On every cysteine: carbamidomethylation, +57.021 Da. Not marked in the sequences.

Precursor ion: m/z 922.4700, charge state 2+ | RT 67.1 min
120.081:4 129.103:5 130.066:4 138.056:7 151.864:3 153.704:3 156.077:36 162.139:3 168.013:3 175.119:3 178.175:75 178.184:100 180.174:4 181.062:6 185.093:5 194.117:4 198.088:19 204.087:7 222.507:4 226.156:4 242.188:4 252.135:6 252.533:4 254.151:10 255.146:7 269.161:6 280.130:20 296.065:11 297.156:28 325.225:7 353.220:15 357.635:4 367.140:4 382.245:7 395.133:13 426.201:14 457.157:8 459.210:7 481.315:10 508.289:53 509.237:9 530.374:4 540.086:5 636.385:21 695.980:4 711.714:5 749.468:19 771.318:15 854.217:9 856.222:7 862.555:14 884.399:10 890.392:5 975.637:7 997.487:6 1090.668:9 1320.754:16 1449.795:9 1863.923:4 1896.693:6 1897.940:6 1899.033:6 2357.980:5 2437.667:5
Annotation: 508.29 y5, 156.08 y1, 297.16 b3-H3PO4, 636.39 y6, 198.09 b2-H3PO4, 749.47 y7, 1320.75 y12, 771.32 b7-H3PO4, 353.22 internal PGVV, 862.56 y8, 426.20 b4-H3PO4, 395.13 b3, 296.07 b2, 884.40 b8-H3PO4, 254.15 internal PGV, 1090.67 y10, 1449.80 y13, 255.15 y2, 975.64 y9, 459.21 internal VETE, 382.25 internal KPGV, 997.49 b9-H3PO4, 367.14 a3, 226.16 internal KP, 242.19 internal LK
Shortlist:
1) S[Phospho]QVETEDLILKPGVVH - 0.99
PTMs: phosphorylation on S1 | Molecular formula: C78H131N20O29P | Calculated mass: 1842.9128 Da | Explained intensity: 48% | Bond coverage: 11 of 15

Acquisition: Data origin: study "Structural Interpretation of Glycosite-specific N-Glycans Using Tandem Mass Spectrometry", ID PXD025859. Sample details: organism: Mus musculus; material: brain; treatment: fucosidase. The peptides result from digestion with trypsin. Tandem mass spectra were obtained on Orbitrap Fusion Lumos by means of HCD fragmentation.